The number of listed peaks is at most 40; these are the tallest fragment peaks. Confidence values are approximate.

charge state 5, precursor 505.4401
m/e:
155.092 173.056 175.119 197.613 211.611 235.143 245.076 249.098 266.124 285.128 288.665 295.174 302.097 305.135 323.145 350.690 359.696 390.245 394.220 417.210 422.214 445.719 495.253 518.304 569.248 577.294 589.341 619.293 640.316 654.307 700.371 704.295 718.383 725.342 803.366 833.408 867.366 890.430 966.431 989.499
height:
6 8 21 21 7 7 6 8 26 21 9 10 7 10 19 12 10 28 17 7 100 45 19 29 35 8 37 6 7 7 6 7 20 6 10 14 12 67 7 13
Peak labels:
- GD internal, 173.056
- y1, 175.119
- b4++, 211.611
- DE internal, 245.076
- b2-NH3, 249.098
- b2, 266.124
- b5++, 285.128
- y5++, 295.174
- GDE internal, 302.097
- b3-H2O, 305.135
- b3, 323.145
- y6-H2O++, 350.690
- y6++, 359.696
- y3, 390.245
- a4, 394.220
- y7++, 417.210
- b4, 422.214
- y8++, 445.719
- y9++, 495.253
- y4, 518.304
- b5, 569.248
- y5, 589.341
- y17+++, 619.293
- y6-H2O, 700.371
- y6, 718.383
- b7, 725.342
- y7, 833.408
- y8, 890.430
- y9, 989.499
Proposed peptide: HQGVM(ox)VGMGQKDSYVGDEAQSKR (confidence 70%); or HQGVM(ox)VGM(ox)GQKDAYVGDEAQSKR (confidence 20%)

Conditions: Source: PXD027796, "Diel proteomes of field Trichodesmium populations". Sample details: organism: Trichodesmium; material: colonies of mixed morphology; setting: open ocean surface, subtropical Atlantic; extract: SDS protein extract, tryptic digest. The protein sample was treated with trypsin for digestion. The spectra were recorded on Q Exactive HF.